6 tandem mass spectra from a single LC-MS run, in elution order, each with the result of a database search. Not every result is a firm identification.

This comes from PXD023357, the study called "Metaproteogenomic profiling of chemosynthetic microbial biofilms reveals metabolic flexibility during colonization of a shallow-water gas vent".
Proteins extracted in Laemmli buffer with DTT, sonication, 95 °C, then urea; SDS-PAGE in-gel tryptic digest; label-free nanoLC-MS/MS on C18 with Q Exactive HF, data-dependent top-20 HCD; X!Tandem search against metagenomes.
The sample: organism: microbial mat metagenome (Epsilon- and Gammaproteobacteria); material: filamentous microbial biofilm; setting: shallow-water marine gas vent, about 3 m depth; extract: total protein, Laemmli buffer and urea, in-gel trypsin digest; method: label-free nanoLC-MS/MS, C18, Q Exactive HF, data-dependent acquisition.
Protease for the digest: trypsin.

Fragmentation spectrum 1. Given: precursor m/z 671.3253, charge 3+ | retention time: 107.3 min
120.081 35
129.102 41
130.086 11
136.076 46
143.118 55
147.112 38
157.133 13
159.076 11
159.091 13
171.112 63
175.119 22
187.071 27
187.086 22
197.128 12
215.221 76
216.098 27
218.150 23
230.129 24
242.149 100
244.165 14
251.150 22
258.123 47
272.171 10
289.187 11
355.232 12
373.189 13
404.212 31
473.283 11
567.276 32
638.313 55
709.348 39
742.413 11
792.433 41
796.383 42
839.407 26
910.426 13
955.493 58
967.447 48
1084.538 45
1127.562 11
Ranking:
1. GLALMGVGESQGNSAAYDAAK with an M+2 precursor - 98%
Peak identities:
129.102  y1-H2O
130.086  y1-NH3
136.076  immonium Y
143.118  a2
147.112  y1
159.076  int(SA)
171.112  b2
187.071  int(GE)
216.098  int(SQ)
218.150  y2
242.149  b3
289.187  y3
355.232  b4
373.189  int(ALMG)
404.212  y4
567.276  y5
638.313  y6
709.348  y7
796.383  y8
910.426  y9
967.447  y10

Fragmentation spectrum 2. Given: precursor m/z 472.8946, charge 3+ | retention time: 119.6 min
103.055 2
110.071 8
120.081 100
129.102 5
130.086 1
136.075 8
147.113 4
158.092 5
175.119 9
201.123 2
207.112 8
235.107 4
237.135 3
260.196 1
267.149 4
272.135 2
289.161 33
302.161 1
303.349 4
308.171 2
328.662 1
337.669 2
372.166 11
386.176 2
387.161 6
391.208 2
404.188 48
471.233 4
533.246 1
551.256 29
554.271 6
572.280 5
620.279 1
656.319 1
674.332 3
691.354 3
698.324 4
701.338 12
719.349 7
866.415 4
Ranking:
1. YAHVTFFFN[Deamidated]GGR - 99%
Precursor error: -0.2 ppm
Peak identities:
110.071  immonium H
120.081  immonium F
136.075  immonium Y
158.092  y1-NH3
175.119  y1
201.123  int(VT)
207.112  a2
235.107  b2
237.135  int(HV)
272.135  y3-NH3
289.161  y3
308.171  int(AHV)
372.166  b3
386.176  y4-H2O
387.161  y4-NH3
404.188  y4
471.233  b4
551.256  y5
554.271  b5-H2O
572.280  b5
691.354  a6
698.324  y6
701.338  b6-H2O
719.349  b6
866.415  b7

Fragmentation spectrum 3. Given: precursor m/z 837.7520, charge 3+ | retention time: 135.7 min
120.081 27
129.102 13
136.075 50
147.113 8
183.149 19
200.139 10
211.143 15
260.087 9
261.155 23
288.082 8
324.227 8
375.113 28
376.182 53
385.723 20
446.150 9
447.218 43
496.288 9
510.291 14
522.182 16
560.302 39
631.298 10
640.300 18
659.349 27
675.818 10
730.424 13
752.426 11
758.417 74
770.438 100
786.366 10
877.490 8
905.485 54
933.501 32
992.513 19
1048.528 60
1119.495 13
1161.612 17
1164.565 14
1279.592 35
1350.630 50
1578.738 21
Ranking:
1. IAPIFFNTMEDAGALPIEMDVSK with an M+2 precursor - 30%
Peak identities:
120.081  immonium F
129.102  y1-H2O
147.113  y1
1164.565  b10
1279.592  b11
1350.630  b12

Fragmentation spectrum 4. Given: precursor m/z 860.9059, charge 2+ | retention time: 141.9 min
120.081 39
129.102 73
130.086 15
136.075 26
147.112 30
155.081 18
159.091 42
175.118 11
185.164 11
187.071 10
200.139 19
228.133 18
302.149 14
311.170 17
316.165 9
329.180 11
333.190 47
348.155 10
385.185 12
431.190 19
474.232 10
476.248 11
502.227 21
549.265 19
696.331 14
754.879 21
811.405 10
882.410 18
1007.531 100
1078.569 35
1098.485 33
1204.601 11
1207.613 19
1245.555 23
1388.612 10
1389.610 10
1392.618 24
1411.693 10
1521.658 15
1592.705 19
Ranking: no reliable match

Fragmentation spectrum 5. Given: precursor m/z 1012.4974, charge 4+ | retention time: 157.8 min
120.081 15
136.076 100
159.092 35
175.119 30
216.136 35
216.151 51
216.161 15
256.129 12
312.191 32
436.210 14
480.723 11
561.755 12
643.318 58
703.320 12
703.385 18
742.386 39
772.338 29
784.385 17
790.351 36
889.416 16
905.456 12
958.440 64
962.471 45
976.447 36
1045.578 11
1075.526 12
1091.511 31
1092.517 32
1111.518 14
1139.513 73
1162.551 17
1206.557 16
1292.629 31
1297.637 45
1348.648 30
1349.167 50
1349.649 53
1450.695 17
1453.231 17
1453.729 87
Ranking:
1. RC[Carbamidomethyl]TVDASVSYPITPQSEAAHLIGELWAEGYVGTYFR with an M+3 precursor - 90%
Peak identities:
120.081  immonium F
136.076  immonium Y
159.092  immonium W
175.119  y1
312.191  int(PIT)
436.210  b8-H2O 2+
643.318  y5
703.320  b6
742.386  y6
772.338  b7-H2O
790.351  b7
889.416  b8
905.456  y7
958.440  b9-H2O
962.471  y8
976.447  b9
1091.511  y9
1092.517  y9 isotope
1111.518  a10
1139.513  b10
1162.551  y10
1297.637  y23 2+
1348.648  parent 3+
1349.649  b12
1450.695  b13
1453.231  y26 2+
1453.729  y26 2+ isotope

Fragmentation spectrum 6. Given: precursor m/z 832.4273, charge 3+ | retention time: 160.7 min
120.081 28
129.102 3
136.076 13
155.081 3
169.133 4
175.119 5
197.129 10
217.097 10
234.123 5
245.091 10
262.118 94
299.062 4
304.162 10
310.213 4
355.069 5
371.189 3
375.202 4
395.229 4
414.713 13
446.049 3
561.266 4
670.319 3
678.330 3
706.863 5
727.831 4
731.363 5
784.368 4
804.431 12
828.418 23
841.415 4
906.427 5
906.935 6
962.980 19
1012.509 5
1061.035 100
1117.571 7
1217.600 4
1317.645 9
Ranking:
1. FNIPVLMLIDTPGAYPGLGAEER with a sodium ion in place of a proton (+21.982 Da); the site is not settled - 90%
Peak identities:
120.081  immonium F
136.076  immonium Y
155.081  int(PG)
169.133  int(PV-CO)
175.119  y1
197.129  int(PV)
234.123  a2
245.091  b2-NH3
262.118  b2
304.162  y2
310.213  int(IPV)
371.189  int(LGAE)
375.202  b3
414.713  y8 2+
561.266  y5
727.831  y14 2+
731.363  y7
784.368  y15 2+
828.418  y8
906.427  y17 2+
906.935  y17 2+ isotope
962.980  y18 2+
1012.509  y19 2+
1061.035  y20 2+
1117.571  y21 2+
1317.645  y13